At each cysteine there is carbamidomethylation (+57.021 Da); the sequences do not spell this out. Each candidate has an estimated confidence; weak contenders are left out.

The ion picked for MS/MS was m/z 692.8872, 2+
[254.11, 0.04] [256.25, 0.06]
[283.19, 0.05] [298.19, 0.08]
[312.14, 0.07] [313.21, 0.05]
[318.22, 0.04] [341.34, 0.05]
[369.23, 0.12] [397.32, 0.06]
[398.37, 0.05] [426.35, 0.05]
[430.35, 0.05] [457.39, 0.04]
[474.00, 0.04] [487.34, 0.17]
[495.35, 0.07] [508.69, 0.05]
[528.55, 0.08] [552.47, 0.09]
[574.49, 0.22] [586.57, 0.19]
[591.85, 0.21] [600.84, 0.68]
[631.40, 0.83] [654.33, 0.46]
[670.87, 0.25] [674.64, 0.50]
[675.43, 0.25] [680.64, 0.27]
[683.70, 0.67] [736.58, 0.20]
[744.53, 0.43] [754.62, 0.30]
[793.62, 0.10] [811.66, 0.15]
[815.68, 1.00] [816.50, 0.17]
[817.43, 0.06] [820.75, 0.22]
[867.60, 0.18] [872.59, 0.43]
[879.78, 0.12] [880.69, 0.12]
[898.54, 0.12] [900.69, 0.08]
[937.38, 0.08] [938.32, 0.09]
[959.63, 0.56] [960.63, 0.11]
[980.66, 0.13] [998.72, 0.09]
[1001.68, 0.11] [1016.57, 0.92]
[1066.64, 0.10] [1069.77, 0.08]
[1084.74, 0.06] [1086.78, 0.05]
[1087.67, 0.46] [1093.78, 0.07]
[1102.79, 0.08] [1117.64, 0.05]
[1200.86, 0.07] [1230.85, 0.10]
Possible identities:
- IAIAGSGALGSGFGAK[Label:13C(6)15N(2)] (confidence 0.99)
Modified residues: a heavy SILAC label on K16; Matched intensity: 67%; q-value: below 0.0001; Protein match: 2-dehydropantoate 2-reductase (apbA, A0A0H3KAD7); Location: 3-18; Organism: Staphylococcus aureus; Observed mass: 1383.760 Da; Order not shown by the fragments: I1-A2, G14-A15
Ions assigned: 283.19 is y3; 298.19 is b3; 341.34 is a4; 369.23 is b4; 426.35 is b5; 430.35 is y4; 487.34 is y5; 495.35 is b6-H2O; 552.47 is b7-H2O; 574.49 is y6; 600.84 is y14++; 631.40 is y7; 683.70 is parent-H2O++; 736.58 is b9-H2O; 744.53 is y8; 754.62 is b9; 793.62 is b10-H2O; 811.66 is b10; 815.68 is y9; 816.50 is y9 13C; 872.59 is y10; 898.54 is b11; 959.63 is y11; 960.63 is y11 13C; 998.72 is y12-H2O; 1016.57 is y12; 1084.74 is b13-H2O; 1087.67 is y13; 1102.79 is b13; 1200.86 is y14; 1230.85 is b15

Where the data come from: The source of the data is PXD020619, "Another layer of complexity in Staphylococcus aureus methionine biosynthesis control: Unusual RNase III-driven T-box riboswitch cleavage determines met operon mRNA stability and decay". Origin (species): Staphylococcus aureus subsp. aureus str. Newman. Sample details: strain: Newman; material: cells; medium: chemically defined medium without methionine; treatment: methionine addition after methionine deprivation; dose: 10 mM methionine. Digestion protease: trypsin. Fragment masses are of low resolution, good to about 0.5 m/z.